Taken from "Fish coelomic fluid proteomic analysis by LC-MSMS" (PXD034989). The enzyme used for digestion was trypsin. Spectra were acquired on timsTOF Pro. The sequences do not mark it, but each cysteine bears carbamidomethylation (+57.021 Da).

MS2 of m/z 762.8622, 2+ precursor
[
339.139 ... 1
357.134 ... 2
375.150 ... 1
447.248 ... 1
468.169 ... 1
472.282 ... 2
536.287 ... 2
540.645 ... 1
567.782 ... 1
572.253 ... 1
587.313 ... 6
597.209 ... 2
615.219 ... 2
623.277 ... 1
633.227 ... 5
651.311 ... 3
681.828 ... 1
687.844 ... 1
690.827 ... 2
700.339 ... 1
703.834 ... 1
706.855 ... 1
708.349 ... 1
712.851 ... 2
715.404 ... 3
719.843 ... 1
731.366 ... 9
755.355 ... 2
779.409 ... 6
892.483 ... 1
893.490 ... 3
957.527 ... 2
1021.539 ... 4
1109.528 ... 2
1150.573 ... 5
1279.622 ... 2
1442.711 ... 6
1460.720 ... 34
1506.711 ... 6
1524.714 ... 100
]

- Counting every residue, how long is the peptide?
  It has 13 residues.

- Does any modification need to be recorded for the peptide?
  Yes, modified as follows: oxidation on M10.

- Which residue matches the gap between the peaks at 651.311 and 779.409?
  The gap is 128.098, which matches lysine (K), residue mass 128.095.

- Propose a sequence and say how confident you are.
  - SGTEEELKDM(ox)ITR | 0.99

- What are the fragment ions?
  m/z 536.287: y4+
m/z 651.311: y5+
m/z 779.409: y6+
m/z 892.483: y7+
m/z 1021.539: y8+
m/z 1150.573: y9+
m/z 1279.622: y10+
m/z 690.827: y11++
m/z 375.150: b4+
m/z 633.227: b6+
m/z 587.313: y5-CH4SO+
m/z 715.404: y6-CH4SO+
m/z 681.828: y11-H2O++
m/z 357.134: b4-H2O+
m/z 615.219: b6-H2O+
m/z 1524.714: prec+

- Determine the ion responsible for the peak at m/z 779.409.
  The ion at m/z 779.409 is y6+, corresponding to the last 6 residues (KDMITR), charge 1+.